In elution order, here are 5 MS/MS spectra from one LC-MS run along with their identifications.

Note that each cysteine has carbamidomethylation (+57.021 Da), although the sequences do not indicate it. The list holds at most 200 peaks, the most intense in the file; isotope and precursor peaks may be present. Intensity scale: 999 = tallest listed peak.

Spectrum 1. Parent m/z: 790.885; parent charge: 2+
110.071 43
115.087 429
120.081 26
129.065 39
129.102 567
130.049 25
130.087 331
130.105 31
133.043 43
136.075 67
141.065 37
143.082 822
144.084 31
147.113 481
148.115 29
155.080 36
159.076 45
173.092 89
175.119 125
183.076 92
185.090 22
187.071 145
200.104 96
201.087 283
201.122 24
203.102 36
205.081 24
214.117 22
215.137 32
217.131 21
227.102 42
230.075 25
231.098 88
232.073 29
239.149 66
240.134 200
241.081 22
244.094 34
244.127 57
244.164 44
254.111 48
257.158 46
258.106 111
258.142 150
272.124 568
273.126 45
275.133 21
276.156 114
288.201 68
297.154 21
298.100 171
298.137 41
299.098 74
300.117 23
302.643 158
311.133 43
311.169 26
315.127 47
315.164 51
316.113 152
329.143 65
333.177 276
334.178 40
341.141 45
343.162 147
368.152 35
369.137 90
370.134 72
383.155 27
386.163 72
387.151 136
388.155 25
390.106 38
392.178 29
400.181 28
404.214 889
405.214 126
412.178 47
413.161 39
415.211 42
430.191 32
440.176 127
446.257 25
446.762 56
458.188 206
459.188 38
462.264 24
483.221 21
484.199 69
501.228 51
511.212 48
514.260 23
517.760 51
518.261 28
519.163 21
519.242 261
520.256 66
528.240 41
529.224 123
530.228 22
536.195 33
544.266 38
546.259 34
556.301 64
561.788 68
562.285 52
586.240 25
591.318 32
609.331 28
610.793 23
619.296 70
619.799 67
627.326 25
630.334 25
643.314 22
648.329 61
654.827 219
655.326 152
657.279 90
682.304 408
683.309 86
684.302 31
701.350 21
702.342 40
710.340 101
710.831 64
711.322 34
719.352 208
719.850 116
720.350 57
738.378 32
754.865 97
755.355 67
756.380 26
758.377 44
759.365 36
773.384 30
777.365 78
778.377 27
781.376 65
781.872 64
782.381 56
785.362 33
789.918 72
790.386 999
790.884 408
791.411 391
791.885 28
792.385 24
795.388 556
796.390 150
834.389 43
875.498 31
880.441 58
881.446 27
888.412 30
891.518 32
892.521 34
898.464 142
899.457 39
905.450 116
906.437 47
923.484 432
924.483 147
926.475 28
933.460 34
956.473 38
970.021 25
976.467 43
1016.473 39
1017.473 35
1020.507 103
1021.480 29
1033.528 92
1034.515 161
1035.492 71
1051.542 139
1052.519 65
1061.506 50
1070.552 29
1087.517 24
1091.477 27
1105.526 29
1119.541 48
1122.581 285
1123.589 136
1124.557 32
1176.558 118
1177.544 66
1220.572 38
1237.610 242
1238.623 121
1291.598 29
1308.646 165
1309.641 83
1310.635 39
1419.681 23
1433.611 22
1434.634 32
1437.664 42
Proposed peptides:
1) AAEADAQKLYDAGEK selected as M+1: 99%
Order taken from the database: none
Ions assigned: 115.087 = a2, 129.065 = internal-AG, 129.102 = y1-H2O, 130.087 = y1-NH3, 130.105 = y1-H2O 13C, 136.075 = Imm-Y, 143.082 = b2, 144.084 = b2 13C, 147.113 = y1, 148.115 = y1 13C, 159.076 = internal-AD-CO, 173.092 = internal-AE-CO, 183.076 = internal-AE-H2O, 187.071 = internal-AD, 200.104 = internal-AQ, 201.087 = internal-AE, 244.094 = internal-DAG, 244.127 = a3, 254.111 = b3-H2O, 258.106 = internal-ADA, 258.142 = y2-H2O, 272.124 = b3, 273.126 = b3 13C, 276.156 = y2, 315.127 = internal-DAQ, 315.164 = y3-H2O, 316.113 = internal-EAD, 333.177 = y3, 334.178 = y3 13C, 343.162 = b4, 387.151 = internal-AEAD, 388.155 = internal-AEAD 13C, 404.214 = y4, 405.214 = y4 13C, 430.191 = a5, 440.176 = b5-H2O, 458.188 = b5, 459.188 = b5 13C, 501.228 = y5-H2O, 511.212 = b6-H2O, 517.760 = y9-NH3(2+), 518.261 = y9-NH3(2+) 13C, 519.242 = y5, 529.224 = b6, 530.228 = b6 13C, 561.788 = y10(2+), 562.285 = y10(2+) 13C, 610.793 = y11-NH3(2+), 654.827 = y12(2+), 655.326 = y12(2+) 13C, 657.279 = b7, 682.304 = y6, 683.309 = y6 13C, 710.340 = y13-H2O(2+), 710.831 = y13-NH3(2+), 719.352 = y13(2+), 719.850 = y13(2+) 13C, 720.350 = y13(2+) 13C2, 754.865 = y14(2+), 781.376 = p-H2O(2+), 781.872 = p-H2O(2+) 13C, 782.381 = p-H2O(2+) 13C2, 790.386 = p(2+), 790.884 = p(2+) 13C, 795.388 = y7, 796.390 = y7 13C, 898.464 = b9, 923.484 = y8, 924.483 = y8 13C, 1033.528 = y9-H2O, 1034.515 = y9-NH3, 1051.542 = y9, 1122.581 = y10, 1123.589 = y10 13C, 1176.558 = b11, 1220.572 = y11-NH3, 1237.610 = y11, 1238.623 = y11 13C, 1308.646 = y12, 1309.641 = y12 13C, 1310.635 = y12 13C2, 1419.681 = y13-H2O

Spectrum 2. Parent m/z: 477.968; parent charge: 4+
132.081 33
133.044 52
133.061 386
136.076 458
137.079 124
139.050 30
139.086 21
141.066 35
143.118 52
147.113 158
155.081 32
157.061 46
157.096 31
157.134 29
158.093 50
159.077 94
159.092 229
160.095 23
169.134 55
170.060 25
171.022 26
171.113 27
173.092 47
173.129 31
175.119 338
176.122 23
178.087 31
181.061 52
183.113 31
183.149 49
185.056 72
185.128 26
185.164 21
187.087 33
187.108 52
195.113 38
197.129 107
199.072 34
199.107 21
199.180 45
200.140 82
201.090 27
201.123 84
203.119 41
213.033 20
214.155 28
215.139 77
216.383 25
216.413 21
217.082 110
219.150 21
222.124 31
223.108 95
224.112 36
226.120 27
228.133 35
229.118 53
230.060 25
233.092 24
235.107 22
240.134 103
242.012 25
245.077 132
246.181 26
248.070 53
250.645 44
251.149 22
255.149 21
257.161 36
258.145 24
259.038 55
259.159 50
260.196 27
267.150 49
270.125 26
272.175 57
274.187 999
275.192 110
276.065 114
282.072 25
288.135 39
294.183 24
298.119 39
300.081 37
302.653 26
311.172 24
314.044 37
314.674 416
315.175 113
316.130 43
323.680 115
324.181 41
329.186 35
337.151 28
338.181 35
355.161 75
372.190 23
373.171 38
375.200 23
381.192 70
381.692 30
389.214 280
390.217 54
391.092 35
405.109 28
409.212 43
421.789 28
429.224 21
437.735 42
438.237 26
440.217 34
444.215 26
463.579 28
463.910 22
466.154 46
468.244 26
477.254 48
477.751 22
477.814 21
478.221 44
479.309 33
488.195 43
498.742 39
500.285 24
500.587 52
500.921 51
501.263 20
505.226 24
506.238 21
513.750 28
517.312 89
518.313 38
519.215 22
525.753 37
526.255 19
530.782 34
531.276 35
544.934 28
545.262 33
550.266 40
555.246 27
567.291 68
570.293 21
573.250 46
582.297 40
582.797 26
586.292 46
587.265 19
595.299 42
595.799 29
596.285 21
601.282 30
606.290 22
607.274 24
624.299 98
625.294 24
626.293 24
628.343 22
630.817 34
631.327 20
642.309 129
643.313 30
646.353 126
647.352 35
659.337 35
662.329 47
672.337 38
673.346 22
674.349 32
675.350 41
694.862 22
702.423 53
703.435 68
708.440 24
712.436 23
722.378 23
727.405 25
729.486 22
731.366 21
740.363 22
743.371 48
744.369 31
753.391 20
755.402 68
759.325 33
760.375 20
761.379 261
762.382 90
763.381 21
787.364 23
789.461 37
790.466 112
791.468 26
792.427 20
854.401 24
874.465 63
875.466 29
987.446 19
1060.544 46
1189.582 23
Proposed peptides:
1) DCDEAKEWIDEKDVR selected as M+1: 99%
Order taken from the database: D1-C2
Ions assigned: 133.044 = Imm-C(cam), 158.093 = y1-NH3, 159.092 = Imm-W, 160.095 = Imm-W 13C, 175.119 = y1, 176.122 = y1 13C, 195.113 = y3(2+), 200.140 = internal-AK, 201.123 = internal-ID-CO, 217.082 = internal-DE-CO, 229.118 = internal-ID, 240.134 = internal-KE-H2O, 245.077 = internal-DE, 248.070 = a2, 250.645 = y4-NH3(2+), 251.149 = y4-NH3(2+) 13C, 257.161 = y2-NH3, 258.145 = internal-KE, 259.159 = y4(2+), 274.187 = y2, 275.192 = y2 13C, 276.065 = b2, 288.135 = internal-EW-CO, 298.119 = internal-EW-H2O, 314.674 = y5-H2O(2+), 315.175 = y5-H2O(2+) 13C, 316.130 = internal-EW, 323.680 = y5(2+), 324.181 = y5(2+) 13C, 355.161 = internal-DEK-H2O, 372.190 = y3-NH3, 373.171 = internal-DEK, 381.192 = y6(2+), 381.692 = y6(2+) 13C, 389.214 = y3, 390.217 = y3 13C, 391.092 = b3, 405.109 = internal-CDE, 429.224 = y7-NH3(2+), 437.735 = y7(2+), 438.237 = y7(2+) 13C, 463.579 = y11(3+), 463.910 = y11(3+) 13C, 488.195 = internal-DEKD, 500.285 = y4-NH3, 517.312 = y4, 518.313 = y4 13C, 544.934 = y13(3+), 586.292 = y9-H2O(2+), 595.299 = y9(2+), 595.799 = y9(2+) 13C, 628.343 = y5-H2O, 646.353 = y5, 647.352 = y5 13C, 659.337 = y10(2+), 694.862 = y11(2+), 743.371 = y6-H2O, 744.369 = y6-H2O 13C, 761.379 = y6, 762.382 = y6 13C, 763.381 = y6 13C2, 874.465 = y7, 875.466 = y7 13C, 1060.544 = y8, 1189.582 = y9

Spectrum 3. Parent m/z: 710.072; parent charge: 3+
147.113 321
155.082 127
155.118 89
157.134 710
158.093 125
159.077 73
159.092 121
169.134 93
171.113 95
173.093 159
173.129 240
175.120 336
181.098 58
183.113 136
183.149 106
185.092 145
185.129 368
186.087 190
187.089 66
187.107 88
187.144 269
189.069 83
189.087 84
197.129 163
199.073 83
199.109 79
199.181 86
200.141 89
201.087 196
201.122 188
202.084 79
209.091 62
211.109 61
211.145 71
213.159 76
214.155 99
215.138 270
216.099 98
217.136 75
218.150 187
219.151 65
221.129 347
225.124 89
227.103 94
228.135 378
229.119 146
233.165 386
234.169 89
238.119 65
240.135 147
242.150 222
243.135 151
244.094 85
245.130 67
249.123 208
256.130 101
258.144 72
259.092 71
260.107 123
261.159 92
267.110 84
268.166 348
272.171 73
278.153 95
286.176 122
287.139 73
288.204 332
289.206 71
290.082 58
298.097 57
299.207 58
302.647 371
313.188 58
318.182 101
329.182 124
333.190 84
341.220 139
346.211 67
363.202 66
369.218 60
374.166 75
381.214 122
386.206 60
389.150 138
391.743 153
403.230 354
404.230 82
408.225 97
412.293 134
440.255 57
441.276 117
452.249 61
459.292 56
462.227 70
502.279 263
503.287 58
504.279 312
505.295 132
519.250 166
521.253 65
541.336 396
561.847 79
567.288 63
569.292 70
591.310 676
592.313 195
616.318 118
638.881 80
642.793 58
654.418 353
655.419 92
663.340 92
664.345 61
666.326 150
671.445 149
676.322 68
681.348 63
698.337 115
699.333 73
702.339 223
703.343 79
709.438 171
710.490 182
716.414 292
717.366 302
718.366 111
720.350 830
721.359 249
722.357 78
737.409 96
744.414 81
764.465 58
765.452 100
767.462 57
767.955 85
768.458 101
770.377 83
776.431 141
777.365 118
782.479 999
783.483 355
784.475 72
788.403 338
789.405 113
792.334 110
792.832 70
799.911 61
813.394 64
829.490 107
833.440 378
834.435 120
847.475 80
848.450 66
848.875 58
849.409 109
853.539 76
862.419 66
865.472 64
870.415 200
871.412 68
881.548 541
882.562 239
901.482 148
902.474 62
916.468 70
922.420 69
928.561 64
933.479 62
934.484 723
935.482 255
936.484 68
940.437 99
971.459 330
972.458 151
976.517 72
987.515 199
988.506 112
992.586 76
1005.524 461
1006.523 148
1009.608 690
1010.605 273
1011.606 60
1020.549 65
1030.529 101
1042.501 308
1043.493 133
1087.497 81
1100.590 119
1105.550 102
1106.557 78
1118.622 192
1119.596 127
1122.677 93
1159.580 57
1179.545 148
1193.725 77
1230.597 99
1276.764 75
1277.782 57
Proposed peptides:
1) KGLLELQVQLATLESTGQAK selected as M+1: 99%
Order taken from the database: K1-L3
Ions assigned: 147.113 = y1, 155.082 = internal-AT-H2O, 157.134 = internal-LA-CO, 158.093 = internal-GQ-CO, 159.077 = internal-TG, 171.113 = internal-GL, 173.093 = internal-AT, 185.129 = internal-LA, 186.087 = internal-GQ, 187.089 = internal-GQ 13C, 187.144 = internal-TL-CO, 189.087 = internal-ST, 197.129 = internal-TL-H2O, 200.141 = y2-H2O, 201.122 = y2-NH3, 214.155 = internal-LQ-CO, 215.138 = internal-TL, 218.150 = y2, 225.124 = internal-LE-H2O, 228.135 = internal-QV, 242.150 = internal-LQ, 243.135 = internal-LE, 268.166 = internal-LAT-H2O, 286.176 = internal-LAT, 299.207 = b3, 313.188 = internal-QLA, 329.182 = y3-NH3, 341.220 = internal-LQV, 346.211 = y3, 374.166 = internal-STGQ, 386.206 = y4-NH3, 391.743 = b7(2+), 403.230 = y4, 404.230 = y4 13C, 412.293 = b4, 441.276 = b8(2+), 504.279 = y5, 541.336 = b5, 561.847 = b10(2+), 591.310 = y6, 592.313 = y6 13C, 638.881 = b12-H2O(2+), 654.418 = b6, 655.419 = b6 13C, 702.339 = y7-H2O, 703.343 = y7-H2O 13C, 720.350 = y7, 721.359 = y7 13C, 722.357 = y7 13C2, 764.465 = b7-H2O, 765.452 = b7-NH3, 782.479 = b7, 783.483 = b7 13C, 833.440 = y8, 881.548 = b8, 916.468 = y9-H2O, 934.484 = y9, 935.482 = y9 13C, 936.484 = y9 13C2, 987.515 = y10-H2O, 992.586 = b9-NH3, 1005.524 = y10, 1006.523 = y10 13C, 1009.608 = b9, 1010.605 = b9 13C, 1011.606 = b9 13C2, 1100.590 = y11-H2O, 1193.725 = b11, 1276.764 = b12-H2O

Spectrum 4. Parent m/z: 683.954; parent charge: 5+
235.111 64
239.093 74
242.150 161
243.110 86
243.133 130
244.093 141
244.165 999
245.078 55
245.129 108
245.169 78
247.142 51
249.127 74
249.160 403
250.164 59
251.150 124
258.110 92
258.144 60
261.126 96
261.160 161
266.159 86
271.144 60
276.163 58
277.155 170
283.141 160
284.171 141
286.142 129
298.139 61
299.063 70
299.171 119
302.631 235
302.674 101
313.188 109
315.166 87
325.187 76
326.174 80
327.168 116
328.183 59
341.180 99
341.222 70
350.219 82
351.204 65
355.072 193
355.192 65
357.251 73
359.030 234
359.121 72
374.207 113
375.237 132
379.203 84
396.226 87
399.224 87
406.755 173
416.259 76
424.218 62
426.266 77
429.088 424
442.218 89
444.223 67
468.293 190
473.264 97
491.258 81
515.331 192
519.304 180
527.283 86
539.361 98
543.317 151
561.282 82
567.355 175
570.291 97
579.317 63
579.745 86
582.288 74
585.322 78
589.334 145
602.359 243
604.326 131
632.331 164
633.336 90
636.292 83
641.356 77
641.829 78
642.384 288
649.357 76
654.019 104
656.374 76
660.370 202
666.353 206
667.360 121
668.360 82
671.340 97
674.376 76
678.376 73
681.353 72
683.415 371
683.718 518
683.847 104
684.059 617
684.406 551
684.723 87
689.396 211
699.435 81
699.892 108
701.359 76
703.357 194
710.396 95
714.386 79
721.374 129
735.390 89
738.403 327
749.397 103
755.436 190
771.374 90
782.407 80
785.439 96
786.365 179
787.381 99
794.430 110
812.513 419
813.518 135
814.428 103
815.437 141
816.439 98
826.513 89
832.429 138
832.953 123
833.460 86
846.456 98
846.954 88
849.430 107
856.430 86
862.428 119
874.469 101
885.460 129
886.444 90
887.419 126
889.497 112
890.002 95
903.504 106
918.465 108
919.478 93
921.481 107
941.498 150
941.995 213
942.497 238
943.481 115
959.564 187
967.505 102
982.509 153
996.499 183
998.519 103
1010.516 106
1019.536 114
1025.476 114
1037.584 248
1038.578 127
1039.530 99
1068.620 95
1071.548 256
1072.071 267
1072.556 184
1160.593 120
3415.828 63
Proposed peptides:
1) VVENQTDPLYLFLSERLDGIEDNWVALHK selected as M+2: 90%
Order taken from the database: V1-E3, N4-Q5, P8-L9, Y10-L11, F12-E21, D22-W24, A26-L27, H28-K29
Ions assigned: 266.159 = y2-H2O, 284.171 = y2, 328.183 = b3, 424.218 = b4-H2O, 468.293 = y4, 567.355 = y5, 570.291 = b5, 632.331 = y11-H2O(2+), 671.340 = b6, 786.365 = b7, 982.509 = y8, 996.499 = b9, 1071.548 = y18(2+)

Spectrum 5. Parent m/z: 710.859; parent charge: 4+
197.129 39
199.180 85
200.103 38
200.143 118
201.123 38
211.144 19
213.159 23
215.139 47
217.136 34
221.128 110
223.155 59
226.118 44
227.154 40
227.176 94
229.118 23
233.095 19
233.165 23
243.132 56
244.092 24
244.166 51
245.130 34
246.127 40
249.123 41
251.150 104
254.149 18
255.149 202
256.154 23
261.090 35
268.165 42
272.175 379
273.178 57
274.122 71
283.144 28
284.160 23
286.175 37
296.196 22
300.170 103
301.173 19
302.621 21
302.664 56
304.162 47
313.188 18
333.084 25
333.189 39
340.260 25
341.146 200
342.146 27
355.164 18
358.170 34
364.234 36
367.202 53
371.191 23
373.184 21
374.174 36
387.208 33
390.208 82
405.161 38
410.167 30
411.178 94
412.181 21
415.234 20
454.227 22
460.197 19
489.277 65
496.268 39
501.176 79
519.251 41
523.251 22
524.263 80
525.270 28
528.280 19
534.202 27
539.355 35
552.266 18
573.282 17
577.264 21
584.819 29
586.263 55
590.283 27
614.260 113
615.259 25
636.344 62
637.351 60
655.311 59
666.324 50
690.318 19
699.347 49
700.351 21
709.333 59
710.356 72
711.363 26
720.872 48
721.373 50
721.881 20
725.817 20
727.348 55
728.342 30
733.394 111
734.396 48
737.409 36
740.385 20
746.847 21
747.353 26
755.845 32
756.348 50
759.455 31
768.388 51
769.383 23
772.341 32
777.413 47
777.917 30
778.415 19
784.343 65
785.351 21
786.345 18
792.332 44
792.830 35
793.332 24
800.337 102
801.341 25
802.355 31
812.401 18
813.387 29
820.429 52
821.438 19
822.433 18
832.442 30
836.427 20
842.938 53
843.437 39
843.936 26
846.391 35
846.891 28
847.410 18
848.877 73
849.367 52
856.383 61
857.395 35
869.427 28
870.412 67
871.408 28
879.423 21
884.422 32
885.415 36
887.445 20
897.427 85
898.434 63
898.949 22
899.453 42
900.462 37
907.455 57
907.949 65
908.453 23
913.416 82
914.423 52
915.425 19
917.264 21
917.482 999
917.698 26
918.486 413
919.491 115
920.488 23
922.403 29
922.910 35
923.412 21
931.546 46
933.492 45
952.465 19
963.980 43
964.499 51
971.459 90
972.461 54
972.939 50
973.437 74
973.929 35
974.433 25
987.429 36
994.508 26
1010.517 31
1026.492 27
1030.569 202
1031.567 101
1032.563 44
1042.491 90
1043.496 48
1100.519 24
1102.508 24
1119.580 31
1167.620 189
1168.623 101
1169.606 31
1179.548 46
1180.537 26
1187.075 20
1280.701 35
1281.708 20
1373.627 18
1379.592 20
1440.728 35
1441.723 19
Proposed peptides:
1) WLPAGDCLLEMICIHLPSPFVSQR selected as M+1: 99%
Order taken from the database: W1-L2, P3-C7, S22-R24
Ions assigned: 226.118 = internal-PAG, 244.092 = internal-AGD, 272.175 = a2, 273.178 = a2 13C, 300.170 = b2, 301.173 = b2 13C, 333.084 = internal-GDC, 341.146 = internal-PAGD, 342.146 = internal-PAGD 13C, 364.234 = internal-IHL, 367.202 = y6(2+), 373.184 = y3-NH3, 374.174 = internal-LEM, 390.208 = y3, 405.161 = internal-MIC, 411.178 = internal-CIH, 412.181 = internal-CIH 13C, 489.277 = y4, 501.176 = internal-PAGDC, 524.263 = internal-ICIH, 525.270 = internal-ICIH 13C, 528.280 = internal-PSPFV, 534.202 = internal-EMIC, 614.260 = internal-PAGDCL, 615.259 = internal-PAGDCL 13C, 636.344 = y5, 637.351 = y5 13C, 720.872 = y12(2+), 721.373 = y12(2+) 13C, 721.881 = y12(2+) 13C2, 733.394 = y6, 734.396 = y6 13C, 772.341 = a7, 777.413 = y13(2+), 777.917 = y13(2+) 13C, 778.415 = y13(2+) 13C2, 800.337 = b7, 801.341 = b7 13C, 820.429 = y7, 821.438 = y7 13C, 842.938 = y14(2+), 843.437 = y14(2+) 13C, 843.936 = y14(2+) 13C2, 847.410 = y22(3+), 898.949 = y15-NH3(2+), 899.453 = y15-NH3(2+) 13C, 907.455 = y15(2+), 907.949 = y15(2+) 13C, 908.453 = y15(2+) 13C2, 913.416 = b8, 914.423 = b8 13C, 915.425 = b8 13C2, 917.482 = y8, 918.486 = y8 13C, 919.491 = y8 13C2, 920.488 = y8 13C3, 1026.492 = b9, 1030.569 = y9, 1031.567 = y9 13C, 1032.563 = y9 13C2, 1167.620 = y10, 1168.623 = y10 13C, 1280.701 = y11, 1281.708 = y11 13C, 1440.728 = y12, 1441.723 = y12 13C

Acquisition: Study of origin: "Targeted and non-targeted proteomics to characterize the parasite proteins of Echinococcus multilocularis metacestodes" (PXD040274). In terms of species, the sample is from Echinococcus multilocularis. Experimental condition: material: metacestode vesicle tissue; method: nanoLC C18, Q Exactive, data-dependent label-free. Enzyme: trypsin. Dissociation method: HCD.